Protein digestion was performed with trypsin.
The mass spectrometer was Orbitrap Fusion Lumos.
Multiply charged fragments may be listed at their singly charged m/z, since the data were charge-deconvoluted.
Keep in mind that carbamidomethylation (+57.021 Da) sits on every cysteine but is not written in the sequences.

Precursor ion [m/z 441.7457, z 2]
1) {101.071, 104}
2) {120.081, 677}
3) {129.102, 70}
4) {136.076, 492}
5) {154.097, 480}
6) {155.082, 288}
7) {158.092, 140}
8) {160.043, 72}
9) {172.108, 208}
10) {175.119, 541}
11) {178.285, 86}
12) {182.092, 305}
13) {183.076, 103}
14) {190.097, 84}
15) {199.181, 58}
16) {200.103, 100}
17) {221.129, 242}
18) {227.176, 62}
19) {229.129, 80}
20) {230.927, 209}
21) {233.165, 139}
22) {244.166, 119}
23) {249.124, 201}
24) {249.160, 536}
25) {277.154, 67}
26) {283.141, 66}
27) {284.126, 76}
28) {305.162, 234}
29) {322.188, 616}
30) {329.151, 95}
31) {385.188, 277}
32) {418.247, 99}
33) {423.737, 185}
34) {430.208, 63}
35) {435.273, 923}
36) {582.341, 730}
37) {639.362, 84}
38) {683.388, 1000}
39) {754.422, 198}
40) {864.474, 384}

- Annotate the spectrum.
  175.119 -> y1 +R; 322.188 -> y2 +F; 435.273 -> y3 +L; 582.341 -> y4 +F; 683.388 -> y5 +T; 754.422 -> y6 +A; 200.103 -> b2 +QA; 158.092 -> y1-NH3; 305.162 -> y2-NH3; 418.247 -> y3-NH3; 182.092 -> b2-H2O; 183.076 -> b2-NH3; 283.141 -> b3-H2O; 284.126 -> b3-NH3; 430.208 -> b4-H2O; 101.071 -> a1; 172.108 -> a2; 221.129 -> TF-CO internal; 249.124 -> TF internal; 120.081 -> Imm-F

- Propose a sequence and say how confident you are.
  QATFLFR
Reliability: confident, 99%
Not ruled out: none close

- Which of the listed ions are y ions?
  y1, y2, y3, y4, y5 and y6.

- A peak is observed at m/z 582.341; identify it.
  The peak at m/z 582.341 belongs to y4, i.e. the last 4 residues (FLFR), charge 1+.